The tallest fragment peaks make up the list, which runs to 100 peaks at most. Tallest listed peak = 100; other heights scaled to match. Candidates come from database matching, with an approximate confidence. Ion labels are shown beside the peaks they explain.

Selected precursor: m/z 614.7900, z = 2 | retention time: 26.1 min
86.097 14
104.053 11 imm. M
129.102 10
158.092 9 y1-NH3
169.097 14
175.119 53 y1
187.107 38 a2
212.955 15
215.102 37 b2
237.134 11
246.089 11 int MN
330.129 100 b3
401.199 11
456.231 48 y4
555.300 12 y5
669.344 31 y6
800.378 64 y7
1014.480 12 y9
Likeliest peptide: VDDVMNVSGHR
Estimated probability: 0.99
Lower-ranked matches: n/a
Mods: none
Elemental formula: C49H81N17O18S
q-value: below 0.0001
Observed mass: 1227.565 Da

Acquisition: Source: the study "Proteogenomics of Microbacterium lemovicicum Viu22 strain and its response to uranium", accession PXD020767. The sample under study is from Microbacterium sp. LEw-1055. Recorded for this sample: strain: Viu22. Proteins were proteolysed with trypsin. Instrument used: Q Exactive HF.